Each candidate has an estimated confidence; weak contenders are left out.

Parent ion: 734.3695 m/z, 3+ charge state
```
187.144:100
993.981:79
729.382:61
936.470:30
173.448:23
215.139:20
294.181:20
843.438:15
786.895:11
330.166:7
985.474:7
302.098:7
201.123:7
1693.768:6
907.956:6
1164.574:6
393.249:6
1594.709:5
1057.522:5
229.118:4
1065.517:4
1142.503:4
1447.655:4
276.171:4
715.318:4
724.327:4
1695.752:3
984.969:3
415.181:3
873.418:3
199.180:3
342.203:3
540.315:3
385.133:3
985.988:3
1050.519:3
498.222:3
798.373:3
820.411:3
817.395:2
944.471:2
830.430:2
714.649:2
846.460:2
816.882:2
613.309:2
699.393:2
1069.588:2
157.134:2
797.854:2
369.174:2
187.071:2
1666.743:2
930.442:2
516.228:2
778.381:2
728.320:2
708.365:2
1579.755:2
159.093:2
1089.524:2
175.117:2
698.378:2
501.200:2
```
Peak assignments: 294.181 (y2 +FK), 393.249 (y3 +V), 540.315 (y4 +F), 698.378 (y6 +SA), 1057.522 (y9 +PDF), 729.382 (y12^2 +PFR), 786.895 (y13^2 +D), 843.438 (y14^2 +I), 907.956 (y15^2 +E), 936.470 (y16^2 +G), 993.981 (y17^2 +D), 1050.519 (y18^2 +L), 215.139 (b2 +TL), 330.166 (b3 +D), 516.228 (b5 +GE), 276.171 (y2-18), 778.381 (y13-17^2), 984.969 (y17-18^2), 985.474 (y17-17^2), 369.174 (b4-18), 498.222 (b5-18), 187.144 (a2), 187.071 (internal GE), 201.123 (internal LD-28), 229.118 (internal LD), 302.098 (internal DGE), 415.181 (internal LDGE), 613.309 (internal PFRPD)
Proposed sequence: TLDGEIDPFRPDFSAFVFK
Est. probability: 99%
Molecular formula: C104H149N23O30; Calculated mass: 2200.0841 Da; Mass error: +1.2 ppm; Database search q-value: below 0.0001; Measured neutral mass: 2200.087 Da

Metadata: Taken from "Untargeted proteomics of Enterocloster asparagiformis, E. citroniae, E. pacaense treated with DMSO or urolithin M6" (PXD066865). Protein digestion was performed with trypsin. Analysis was carried out on Orbitrap Fusion.